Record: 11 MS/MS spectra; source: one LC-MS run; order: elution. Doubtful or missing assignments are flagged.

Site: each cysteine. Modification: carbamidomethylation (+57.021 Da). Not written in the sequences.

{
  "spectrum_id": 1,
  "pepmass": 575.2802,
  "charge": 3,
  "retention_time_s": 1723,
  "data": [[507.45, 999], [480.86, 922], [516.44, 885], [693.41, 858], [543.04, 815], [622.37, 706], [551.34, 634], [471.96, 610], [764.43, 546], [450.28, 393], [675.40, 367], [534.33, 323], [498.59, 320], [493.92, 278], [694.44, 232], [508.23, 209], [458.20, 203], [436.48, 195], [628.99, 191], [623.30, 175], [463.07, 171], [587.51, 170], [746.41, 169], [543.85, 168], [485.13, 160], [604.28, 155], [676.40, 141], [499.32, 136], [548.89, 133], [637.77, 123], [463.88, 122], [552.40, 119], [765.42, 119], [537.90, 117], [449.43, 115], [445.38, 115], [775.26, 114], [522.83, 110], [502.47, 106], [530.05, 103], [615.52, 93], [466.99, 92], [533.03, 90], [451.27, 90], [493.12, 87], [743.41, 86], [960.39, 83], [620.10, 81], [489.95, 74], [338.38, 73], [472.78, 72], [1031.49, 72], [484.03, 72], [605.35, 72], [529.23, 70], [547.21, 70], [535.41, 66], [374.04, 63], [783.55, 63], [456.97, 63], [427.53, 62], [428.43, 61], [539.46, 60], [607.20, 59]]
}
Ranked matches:
  TGS[Dehydrated]QHGPQNAAAATFQR (0.50)
  T[Dehydrated]GSQHGPQNAAAATFQR (0.25)
Positional isomers that this scan does not fully resolve.
Annotation, taking the likeliest candidate: 450.28 y3+; 551.34 y4+; 622.37 y5+; 693.41 y6+; 764.43 y7+; 539.46 y10++; 456.97 y13+++; 783.55 y15++; 493.12 b5+; 445.38 b9++; 960.39 b10+; 480.86 b10++; 1031.49 b11+; 516.44 b11++; 587.51 b13++; 637.77 b14++; 534.33 y4-NH3+; 675.40 y6-H2O+; 746.41 y7-H2O+; 471.96 b10-H2O++; 507.45 b11-H2O++; 628.99 b14-H2O++; 451.27 y3+ M+1; 535.41 y4-NH3+ M+1; 552.40 y4+ M+1; 623.30 y5+ M+1; 694.44 y6+ M+1; 765.42 y7+ M+1

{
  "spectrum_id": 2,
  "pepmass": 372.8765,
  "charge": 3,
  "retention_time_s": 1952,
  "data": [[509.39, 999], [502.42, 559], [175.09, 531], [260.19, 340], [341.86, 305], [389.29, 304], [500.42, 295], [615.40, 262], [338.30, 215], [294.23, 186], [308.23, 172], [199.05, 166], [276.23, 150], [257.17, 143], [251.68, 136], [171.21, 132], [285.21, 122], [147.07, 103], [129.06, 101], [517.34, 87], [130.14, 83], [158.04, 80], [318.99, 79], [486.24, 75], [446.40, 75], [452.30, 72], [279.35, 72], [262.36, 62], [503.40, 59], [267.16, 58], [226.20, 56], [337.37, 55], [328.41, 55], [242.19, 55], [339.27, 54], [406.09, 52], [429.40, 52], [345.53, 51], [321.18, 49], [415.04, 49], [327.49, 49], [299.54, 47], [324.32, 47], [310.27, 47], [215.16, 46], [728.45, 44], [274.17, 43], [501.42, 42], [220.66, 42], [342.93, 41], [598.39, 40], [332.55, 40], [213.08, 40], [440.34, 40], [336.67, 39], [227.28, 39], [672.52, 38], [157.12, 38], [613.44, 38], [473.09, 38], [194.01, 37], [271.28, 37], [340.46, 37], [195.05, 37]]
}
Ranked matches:
  VKET[Formyl]ELELK (0.85)
  [Formyl]-VKETELELK (0.05)
Positional isomers that this scan does not fully resolve.
Monoisotopic mass: 1115.6074 Da; Precursor error: +0.2 ppm; Explained intensity: 47%; Source protein: Septin-8 (Septin8, B0BNF1)
Annotation, taking the likeliest candidate: 147.07 y1+; 260.19 y2+; 389.29 y3+; 502.42 y4+; 251.68 y4++; 509.39 y8++; 486.24 b4+; 615.40 b5+; 308.23 b5++; 728.45 b6+; 129.06 y1-H2O+; 242.19 y2-H2O+; 500.42 y8-H2O++; 503.40 y4+ M+1

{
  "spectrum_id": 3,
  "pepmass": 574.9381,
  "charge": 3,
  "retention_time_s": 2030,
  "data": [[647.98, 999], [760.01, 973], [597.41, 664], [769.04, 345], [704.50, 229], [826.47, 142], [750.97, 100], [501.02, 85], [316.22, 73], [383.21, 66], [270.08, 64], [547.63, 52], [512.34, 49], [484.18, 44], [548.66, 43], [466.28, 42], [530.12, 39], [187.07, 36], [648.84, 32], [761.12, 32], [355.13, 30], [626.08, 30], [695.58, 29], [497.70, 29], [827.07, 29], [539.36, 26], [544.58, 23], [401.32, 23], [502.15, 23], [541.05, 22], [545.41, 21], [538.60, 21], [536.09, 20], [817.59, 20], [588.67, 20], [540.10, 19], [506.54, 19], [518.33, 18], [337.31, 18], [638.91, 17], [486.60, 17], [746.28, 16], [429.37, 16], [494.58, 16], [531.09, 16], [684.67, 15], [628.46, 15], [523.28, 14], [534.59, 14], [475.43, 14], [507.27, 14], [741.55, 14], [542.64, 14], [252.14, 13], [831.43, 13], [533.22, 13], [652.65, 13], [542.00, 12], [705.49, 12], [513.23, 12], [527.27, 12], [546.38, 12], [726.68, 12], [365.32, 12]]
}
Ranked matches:
  ADT[Formyl]LTPEECQQFKK (0.85)
Monoisotopic mass: 1721.7931 Da; Precursor error: -0.3 ppm; Explained intensity: 73%
Annotation: 484.18 y7++; 597.41 y9++; 647.98 y10++; 704.50 y11++; 769.04 y12++; 826.47 y13++; 187.07 b2+; 316.22 b3+; 530.12 b5+; 760.01 y12-H2O++; 531.09 b5+ M+1

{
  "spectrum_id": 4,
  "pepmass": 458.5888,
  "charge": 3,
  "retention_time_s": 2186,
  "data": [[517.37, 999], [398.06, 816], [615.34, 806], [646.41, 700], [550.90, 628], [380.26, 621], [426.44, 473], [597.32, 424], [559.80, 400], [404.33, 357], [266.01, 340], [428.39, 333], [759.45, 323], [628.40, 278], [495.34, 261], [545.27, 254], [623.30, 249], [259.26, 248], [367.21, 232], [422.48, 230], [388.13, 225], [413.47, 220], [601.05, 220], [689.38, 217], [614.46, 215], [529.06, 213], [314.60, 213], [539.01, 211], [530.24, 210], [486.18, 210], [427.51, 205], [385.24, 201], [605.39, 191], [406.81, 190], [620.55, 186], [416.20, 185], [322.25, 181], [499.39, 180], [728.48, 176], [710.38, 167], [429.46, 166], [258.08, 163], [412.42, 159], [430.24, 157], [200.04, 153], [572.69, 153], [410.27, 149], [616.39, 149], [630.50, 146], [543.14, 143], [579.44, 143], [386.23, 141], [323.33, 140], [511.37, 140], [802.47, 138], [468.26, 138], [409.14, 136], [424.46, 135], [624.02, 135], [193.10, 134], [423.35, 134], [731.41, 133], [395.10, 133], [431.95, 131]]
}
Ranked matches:
  [Formyl]-VKETELELKEK (0.90)
Monoisotopic mass: 1372.7450 Da; Precursor error: -0.3 ppm; Explained intensity: 40%; Source protein: Septin-8 (Septin8, B0BNF1)
Annotation: 404.33 y3+; 517.37 y4+; 646.41 y5+; 759.45 y6+; 380.26 y6++; 495.34 y8++; 559.80 y9++; 624.02 y10++; 385.24 b3+; 193.10 b3++; 615.34 b5+; 728.48 b6+; 614.46 b10++; 499.39 y4-H2O+; 468.26 b4-H2O+; 597.32 b5-H2O+; 710.38 b6-H2O+; 367.21 b3-H2O+ or b9+++; 616.39 b5+ M+1

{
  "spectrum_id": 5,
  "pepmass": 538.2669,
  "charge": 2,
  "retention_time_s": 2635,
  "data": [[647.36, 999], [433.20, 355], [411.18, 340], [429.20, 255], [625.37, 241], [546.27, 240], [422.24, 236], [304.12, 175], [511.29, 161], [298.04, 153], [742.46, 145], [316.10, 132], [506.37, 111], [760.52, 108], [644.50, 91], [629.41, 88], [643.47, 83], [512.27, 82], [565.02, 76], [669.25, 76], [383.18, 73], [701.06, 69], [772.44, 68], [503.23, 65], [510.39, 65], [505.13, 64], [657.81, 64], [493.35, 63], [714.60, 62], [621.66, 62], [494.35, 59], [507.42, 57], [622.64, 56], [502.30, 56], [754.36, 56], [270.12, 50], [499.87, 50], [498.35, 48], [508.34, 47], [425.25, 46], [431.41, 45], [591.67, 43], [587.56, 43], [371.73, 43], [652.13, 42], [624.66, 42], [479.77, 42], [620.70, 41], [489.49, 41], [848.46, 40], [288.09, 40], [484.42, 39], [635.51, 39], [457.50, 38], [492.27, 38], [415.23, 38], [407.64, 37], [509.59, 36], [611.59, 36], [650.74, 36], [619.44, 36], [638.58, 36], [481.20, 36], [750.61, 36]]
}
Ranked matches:
  [Formyl]-ADTLTLEER (0.85)
Monoisotopic mass: 1074.5193 Da; Precursor error: -0.1 ppm; Explained intensity: 61%
Annotation: 304.12 y2+; 433.20 y3+; 546.27 y4+; 647.36 y5+; 760.52 y6+; 316.10 b3+; 429.20 b4+; 643.47 b6+; 772.44 b7+; 415.23 y3-H2O+; 629.41 y5-H2O+; 742.46 y6-H2O+; 422.24 y7-H2O++; 298.04 b3-H2O+; 411.18 b4-H2O+; 625.37 b6-H2O+; 754.36 b7-H2O+; 288.09 a3+; 502.30 a5+

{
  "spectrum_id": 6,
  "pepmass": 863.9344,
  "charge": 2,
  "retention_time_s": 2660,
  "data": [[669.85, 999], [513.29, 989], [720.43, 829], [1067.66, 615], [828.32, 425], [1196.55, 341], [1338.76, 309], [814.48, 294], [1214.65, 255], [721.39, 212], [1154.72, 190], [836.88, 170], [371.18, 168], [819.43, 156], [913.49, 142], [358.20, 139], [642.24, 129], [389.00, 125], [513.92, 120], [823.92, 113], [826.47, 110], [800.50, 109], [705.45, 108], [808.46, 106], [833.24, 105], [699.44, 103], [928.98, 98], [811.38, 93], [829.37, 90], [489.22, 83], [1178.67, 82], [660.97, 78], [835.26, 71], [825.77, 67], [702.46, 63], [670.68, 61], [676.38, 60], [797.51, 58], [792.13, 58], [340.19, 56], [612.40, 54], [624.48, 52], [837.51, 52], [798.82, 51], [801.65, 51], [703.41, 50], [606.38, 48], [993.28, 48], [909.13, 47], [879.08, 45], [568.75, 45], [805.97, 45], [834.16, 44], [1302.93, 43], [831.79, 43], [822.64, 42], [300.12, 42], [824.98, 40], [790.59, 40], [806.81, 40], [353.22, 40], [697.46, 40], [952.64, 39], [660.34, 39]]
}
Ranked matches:
  [Formyl]-TSTAPSSPGVDSVPLQR (0.55)
  TS[Formyl]TAPSSPGVDSVPLQR (0.15)
  TST[Formyl]APSSPGVDSVPLQR (0.10)
  T[Formyl]STAPSSPGVDSVPLQR (0.10)
Positional isomers that this scan does not fully resolve.
Source protein: Catenin delta 2 (Ctnnd2, F1M787)
Annotation, taking the likeliest candidate: 513.29 y4+; 612.40 y5+; 699.44 y6+; 814.48 y7+; 1067.66 y10+; 1154.72 y11+; 1338.76 y13+; 669.85 y13++; 705.45 y14++; 660.34 b7+; 1214.65 b13+; 797.51 y7-NH3+; 952.64 y9-H2O+; 300.12 b3-H2O+; 371.18 b4-H2O+; 642.24 b7-H2O+; 1196.55 b13-H2O+; 913.49 b10+ or y8+

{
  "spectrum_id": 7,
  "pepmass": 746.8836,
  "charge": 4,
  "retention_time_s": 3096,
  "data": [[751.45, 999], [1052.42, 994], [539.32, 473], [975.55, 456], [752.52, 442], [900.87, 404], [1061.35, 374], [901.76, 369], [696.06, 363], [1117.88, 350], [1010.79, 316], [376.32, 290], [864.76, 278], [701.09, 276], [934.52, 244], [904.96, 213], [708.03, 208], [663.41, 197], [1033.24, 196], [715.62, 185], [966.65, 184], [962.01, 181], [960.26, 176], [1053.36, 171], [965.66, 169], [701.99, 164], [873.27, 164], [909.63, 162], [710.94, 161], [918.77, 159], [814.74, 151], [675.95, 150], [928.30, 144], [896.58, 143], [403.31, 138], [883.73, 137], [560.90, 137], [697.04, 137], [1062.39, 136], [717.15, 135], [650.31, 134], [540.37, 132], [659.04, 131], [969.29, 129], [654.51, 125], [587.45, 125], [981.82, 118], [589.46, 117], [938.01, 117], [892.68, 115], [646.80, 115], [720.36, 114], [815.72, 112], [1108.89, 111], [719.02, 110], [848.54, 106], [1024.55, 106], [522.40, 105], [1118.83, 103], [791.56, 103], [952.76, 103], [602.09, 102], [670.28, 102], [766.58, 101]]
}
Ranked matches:
  LATPEDKQDIDKQYVGFATLPN[Deamidated]QVHR (0.75)
  LATPEDKQDIDKQYVGFATLPNQ[Deamidated]VHR (0.20)
Positional isomers that this scan does not fully resolve.
Annotation, taking the likeliest candidate: 539.32 y4+; 654.51 y5+; 751.45 y6+; 965.66 y8+; 900.87 y23+++; 883.73 b8+; 873.27 b15++; 1010.79 b18++; 1061.35 b19++; 1117.88 b20++; 522.40 y4-NH3+; 540.37 y4+ M+1; 752.52 y6+ M+1

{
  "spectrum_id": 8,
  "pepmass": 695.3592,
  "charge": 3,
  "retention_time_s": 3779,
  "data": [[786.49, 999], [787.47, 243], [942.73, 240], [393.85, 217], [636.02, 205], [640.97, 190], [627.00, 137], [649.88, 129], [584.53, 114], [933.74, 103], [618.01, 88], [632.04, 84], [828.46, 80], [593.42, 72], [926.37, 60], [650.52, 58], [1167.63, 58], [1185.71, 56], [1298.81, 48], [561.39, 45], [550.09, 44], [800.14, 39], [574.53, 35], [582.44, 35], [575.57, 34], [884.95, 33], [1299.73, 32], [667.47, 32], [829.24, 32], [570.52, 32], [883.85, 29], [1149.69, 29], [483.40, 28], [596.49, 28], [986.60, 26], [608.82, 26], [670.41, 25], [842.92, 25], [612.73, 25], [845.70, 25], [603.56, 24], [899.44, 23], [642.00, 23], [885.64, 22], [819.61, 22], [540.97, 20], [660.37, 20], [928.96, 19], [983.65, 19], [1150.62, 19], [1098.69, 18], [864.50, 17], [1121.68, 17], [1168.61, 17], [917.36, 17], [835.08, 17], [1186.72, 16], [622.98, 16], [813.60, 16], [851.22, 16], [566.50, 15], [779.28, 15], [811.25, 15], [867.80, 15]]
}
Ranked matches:
  SLS[Formyl]LGGHVGFDSLPDQLVSK (0.45)
  [Formyl]-SLSLGGHVGFDSLPDQLVSK (0.35)
  S[Formyl]LSLGGHVGFDSLPDQLVSK (0.10)
Positional isomers that this scan does not fully resolve.
Source protein: Septin-8 (Septin8, B0BNF1)
Annotation, taking the likeliest candidate: 574.53 y5+; 786.49 y7+; 393.85 y7++; 986.60 y9+; 800.14 y15++; 828.46 y16++; 942.73 y18++; 983.65 b10+; 1098.69 b11+; 550.09 b11++; 1185.71 b12+; 593.42 b12++; 1298.81 b13+; 649.88 b13++; 926.37 b18++; 933.74 y18-H2O++; 1167.63 b12-H2O+; 640.97 b13-H2O++; 584.53 b12-H2O++ or y17-H2O+++; 787.47 y7+ M+1; 1168.61 b12-H2O+ M+1; 1186.72 b12+ M+1; 1299.73 b13+ M+1

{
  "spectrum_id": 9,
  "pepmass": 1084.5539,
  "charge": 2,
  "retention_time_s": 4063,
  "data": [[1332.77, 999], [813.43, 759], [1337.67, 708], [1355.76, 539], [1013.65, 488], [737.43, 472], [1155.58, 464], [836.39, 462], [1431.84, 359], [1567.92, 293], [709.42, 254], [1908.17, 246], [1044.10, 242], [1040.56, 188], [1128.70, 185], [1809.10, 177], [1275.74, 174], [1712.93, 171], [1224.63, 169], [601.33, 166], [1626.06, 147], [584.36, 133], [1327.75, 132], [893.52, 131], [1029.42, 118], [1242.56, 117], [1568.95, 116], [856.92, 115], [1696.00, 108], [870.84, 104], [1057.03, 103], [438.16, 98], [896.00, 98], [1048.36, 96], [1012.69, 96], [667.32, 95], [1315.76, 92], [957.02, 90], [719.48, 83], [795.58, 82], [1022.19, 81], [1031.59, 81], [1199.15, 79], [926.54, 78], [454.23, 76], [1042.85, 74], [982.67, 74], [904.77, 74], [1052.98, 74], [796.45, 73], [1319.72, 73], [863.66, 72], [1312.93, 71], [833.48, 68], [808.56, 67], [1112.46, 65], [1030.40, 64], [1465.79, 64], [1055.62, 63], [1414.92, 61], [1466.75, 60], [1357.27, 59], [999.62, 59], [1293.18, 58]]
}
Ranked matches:
  [Formyl]-NLSLSGHVGFDSLPDQLVNK (0.85)
Monoisotopic mass: 2167.0909 Da; Precursor error: +1.1 ppm; Explained intensity: 77%; Source protein: Septin-11 (Septin11, B3GNI6)
Annotation: 601.33 y5+; 813.43 y7+; 926.54 y8+; 1013.65 y9+; 1128.70 y10+; 1275.74 y11+; 1332.77 y12+; 1431.84 y13+; 1626.06 y15+; 1712.93 y16+; 856.92 y16++; 957.02 y18++; 737.43 b7+; 836.39 b8+; 893.52 b9+; 1040.56 b10+; 1155.58 b11+; 1242.56 b12+; 1355.76 b13+; 1567.92 b15+; 1809.10 b17+; 1908.17 b18+; 584.36 y5-NH3+; 795.58 y7-H2O+; 1315.76 y12-NH3+; 1414.92 y13-NH3+; 719.48 b7-H2O+; 1224.63 b12-H2O+; 1337.67 b13-H2O+; 709.42 a7+; 808.56 a8+; 1327.75 a13+; 1696.00 b16+ or y16-NH3+

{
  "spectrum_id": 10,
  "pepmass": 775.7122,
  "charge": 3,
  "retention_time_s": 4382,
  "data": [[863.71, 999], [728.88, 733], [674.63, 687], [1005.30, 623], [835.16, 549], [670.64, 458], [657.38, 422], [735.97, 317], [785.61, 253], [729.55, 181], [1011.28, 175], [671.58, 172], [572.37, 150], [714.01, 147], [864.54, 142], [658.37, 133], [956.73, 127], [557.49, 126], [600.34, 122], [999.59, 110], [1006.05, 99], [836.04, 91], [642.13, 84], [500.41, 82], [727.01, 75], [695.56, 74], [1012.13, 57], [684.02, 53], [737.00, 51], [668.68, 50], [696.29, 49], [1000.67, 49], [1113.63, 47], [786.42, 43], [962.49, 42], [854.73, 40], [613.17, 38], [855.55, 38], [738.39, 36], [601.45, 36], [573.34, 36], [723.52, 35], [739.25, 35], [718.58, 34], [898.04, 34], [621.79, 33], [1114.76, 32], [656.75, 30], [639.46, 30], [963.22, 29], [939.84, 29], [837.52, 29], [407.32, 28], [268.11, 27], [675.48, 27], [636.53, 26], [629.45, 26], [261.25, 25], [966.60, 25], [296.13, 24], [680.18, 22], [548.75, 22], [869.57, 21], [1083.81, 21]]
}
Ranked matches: none found

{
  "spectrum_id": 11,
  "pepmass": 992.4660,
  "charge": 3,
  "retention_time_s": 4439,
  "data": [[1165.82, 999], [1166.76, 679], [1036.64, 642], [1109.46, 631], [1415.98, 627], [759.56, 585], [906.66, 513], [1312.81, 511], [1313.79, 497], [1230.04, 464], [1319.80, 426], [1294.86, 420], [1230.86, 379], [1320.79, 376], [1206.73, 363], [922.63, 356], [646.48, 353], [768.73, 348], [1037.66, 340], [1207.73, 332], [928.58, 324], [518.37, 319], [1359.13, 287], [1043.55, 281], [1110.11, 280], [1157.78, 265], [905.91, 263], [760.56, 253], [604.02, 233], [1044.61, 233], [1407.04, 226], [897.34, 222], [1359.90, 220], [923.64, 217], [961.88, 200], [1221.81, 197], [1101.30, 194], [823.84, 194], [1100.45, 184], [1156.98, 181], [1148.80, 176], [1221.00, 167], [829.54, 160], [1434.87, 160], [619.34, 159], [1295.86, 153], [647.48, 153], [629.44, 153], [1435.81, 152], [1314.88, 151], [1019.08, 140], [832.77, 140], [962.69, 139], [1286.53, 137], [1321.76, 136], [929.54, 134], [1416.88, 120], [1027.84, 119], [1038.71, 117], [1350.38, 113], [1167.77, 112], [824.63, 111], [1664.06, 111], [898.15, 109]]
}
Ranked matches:
  D[Dehydrated]DSYRPIVDYIDTQFENYLQEELK (0.35)
  DD[Dehydrated]SYRPIVDYIDTQFENYLQEELK (0.35)
  DDS[Dehydrated]YRPIVDYIDTQFENYLQEELK (0.20)
Positional isomers that this scan does not fully resolve.
Source protein: Septin-8 (Septin8, B0BNF1)
Annotation, taking the likeliest candidate: 518.37 y4+; 646.48 y5+; 759.56 y6+; 922.63 y7+; 1036.64 y8+; 1312.81 y10+; 619.34 b5+; 829.54 b7+; 928.58 b8+; 1043.55 b9+; 1206.73 b10+; 604.02 b10++; 1319.80 b11+; 1434.87 b12+; 768.73 b13++; 905.91 b15++; 1027.84 b17++; 1109.46 b18++; 1230.04 b20++; 629.44 y5-NH3+; 1165.82 b19++ or y9+; 647.48 y5+ M+1; 760.56 y6+ M+1; 923.64 y7+ M+1; 929.54 b8+ M+1; 1037.66 y8+ M+1; 1044.61 b9+ M+1; 1207.73 b10+ M+1; 1313.79 y10+ M+1; 1320.79 b11+ M+1; 1435.81 b12+ M+1

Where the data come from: Sample origin: Rattus norvegicus. Experimental condition: material: brain membranes; extract: affinity purified protein complexes, in-gel tryptic digest. Proteolysis was carried out with trypsin. Measured on LTQ Orbitrap Elite. Fragments were measured at unit resolution, so match them within 0.5 m/z.